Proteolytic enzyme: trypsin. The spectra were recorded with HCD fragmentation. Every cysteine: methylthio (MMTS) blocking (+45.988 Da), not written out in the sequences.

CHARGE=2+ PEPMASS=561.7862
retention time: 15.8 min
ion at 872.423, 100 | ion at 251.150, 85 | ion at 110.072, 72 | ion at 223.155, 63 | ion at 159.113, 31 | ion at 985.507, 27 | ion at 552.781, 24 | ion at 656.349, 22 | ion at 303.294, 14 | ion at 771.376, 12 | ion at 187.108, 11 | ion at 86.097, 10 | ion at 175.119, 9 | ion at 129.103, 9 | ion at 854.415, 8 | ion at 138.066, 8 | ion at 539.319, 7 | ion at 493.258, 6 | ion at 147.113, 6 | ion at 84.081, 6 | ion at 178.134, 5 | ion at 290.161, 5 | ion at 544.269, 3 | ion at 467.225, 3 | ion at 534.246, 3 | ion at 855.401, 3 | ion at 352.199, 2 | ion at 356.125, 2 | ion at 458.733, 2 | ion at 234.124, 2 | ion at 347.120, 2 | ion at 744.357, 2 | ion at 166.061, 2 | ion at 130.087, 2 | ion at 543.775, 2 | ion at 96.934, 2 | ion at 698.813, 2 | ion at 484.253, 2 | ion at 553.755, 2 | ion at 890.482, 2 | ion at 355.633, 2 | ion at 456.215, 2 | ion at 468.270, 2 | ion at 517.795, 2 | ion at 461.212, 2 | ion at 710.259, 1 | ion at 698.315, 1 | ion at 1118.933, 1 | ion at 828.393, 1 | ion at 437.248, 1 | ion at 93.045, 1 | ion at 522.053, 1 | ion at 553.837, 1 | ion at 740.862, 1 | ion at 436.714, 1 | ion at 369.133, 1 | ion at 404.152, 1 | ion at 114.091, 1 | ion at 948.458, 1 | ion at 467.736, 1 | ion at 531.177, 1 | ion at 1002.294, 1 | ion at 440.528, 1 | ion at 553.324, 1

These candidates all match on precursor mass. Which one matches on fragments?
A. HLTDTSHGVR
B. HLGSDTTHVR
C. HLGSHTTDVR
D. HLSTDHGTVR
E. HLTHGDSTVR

HLTDTSHGVR, choice A. Matching the b and y ions to the spectrum gives 12 for A, 7 for B, 7 for C, 7 for D and 9 for E.

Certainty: very strong
Fragment assignments:
872.423 y8
251.150 b2
110.072 immonium H
223.155 a2
985.507 y9
552.781 precursor-H2O 2+
656.349 y6
771.376 y7
86.097 immonium L/I
175.119 y1
854.415 y8-H2O
493.258 y9 2+
467.225 b4
855.401 y8-NH3
352.199 b3
484.253 y9-H2O 2+
468.270 y4
436.714 y8 2+
948.458 b9